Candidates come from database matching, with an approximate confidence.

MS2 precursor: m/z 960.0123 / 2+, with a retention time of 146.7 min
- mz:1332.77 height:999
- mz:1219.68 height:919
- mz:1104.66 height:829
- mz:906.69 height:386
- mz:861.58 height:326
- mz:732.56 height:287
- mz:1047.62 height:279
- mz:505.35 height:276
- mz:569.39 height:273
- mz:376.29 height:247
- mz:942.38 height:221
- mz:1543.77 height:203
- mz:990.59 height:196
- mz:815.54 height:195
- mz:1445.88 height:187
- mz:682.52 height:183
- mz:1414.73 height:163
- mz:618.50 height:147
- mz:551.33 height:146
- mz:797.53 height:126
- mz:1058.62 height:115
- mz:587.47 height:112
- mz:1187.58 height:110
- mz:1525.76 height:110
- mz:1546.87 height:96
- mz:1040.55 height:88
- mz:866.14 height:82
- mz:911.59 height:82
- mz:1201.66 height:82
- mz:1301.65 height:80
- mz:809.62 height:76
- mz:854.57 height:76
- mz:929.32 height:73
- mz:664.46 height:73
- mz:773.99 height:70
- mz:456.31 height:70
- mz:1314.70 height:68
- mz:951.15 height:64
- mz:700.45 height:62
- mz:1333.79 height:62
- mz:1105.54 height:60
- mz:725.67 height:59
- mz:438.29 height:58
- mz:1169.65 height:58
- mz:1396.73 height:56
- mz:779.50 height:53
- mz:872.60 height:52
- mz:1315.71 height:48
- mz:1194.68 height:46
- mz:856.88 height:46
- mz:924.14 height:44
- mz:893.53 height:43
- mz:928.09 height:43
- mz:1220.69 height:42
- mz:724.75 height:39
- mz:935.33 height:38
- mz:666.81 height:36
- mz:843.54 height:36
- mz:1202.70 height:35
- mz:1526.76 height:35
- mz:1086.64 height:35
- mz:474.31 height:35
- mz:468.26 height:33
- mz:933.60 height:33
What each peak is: y1 376.29, y2 505.35, y3 618.50, y4 732.56, y5 861.58, y6 990.59, y7 1047.62, y8 1104.66, y9 1219.68, y10 1332.77, y11 1445.88, y12 1546.87, y12^2 773.99, y13^2 809.62, y14^2 866.14, b5 474.31, b6 587.47, b7 700.45, b8 815.54, b9 872.60, b11 1058.62, b12 1187.58, b13 1301.65, b14 1414.73, b15 1543.77, y5-H2O 843.54, y8-H2O 1086.64, y9-H2O 1201.66, y10-H2O 1314.70, b5-H2O 456.31, b6-H2O 569.39, b7-H2O 682.52, b8-H2O 797.53, b9-H2O 854.57, b10-H2O 911.59, b11-H2O 1040.55, b12-H2O 1169.65, b14-H2O 1396.73, b15-H2O 1525.76, precursor-H2O^2 951.15, y8 M+1 1105.54, y9 M+1 1220.69, y10 M+1 1333.79
Proposed peptide: TSLATILDGGEENLEK(tmt) - secure, 99%
Monoisotopic mass: 1918.0098 Da
Precursor error: +0.1 ppm
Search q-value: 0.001
Protein's organism: Homo sapiens
Observed mass: 1918.010 Da

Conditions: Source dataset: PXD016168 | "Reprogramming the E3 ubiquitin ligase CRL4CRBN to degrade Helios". Biological source: Homo sapiens. The sample: run type: fraction series; strain: Jurkat; material: cells; health: T-cell acute lymphoblastic leukemia cell line; time: 4 hours; tmt channels: vehicle (DMSO) x3, ALV1 1 µM, ALV2 1 µM; fraction: 22. Proteolytic enzyme: trypsin. MS2 spectra: CID, acquired on Orbitrap Fusion Lumos. Low-resolution MS/MS; allow 0.5 m/z on fragment masses.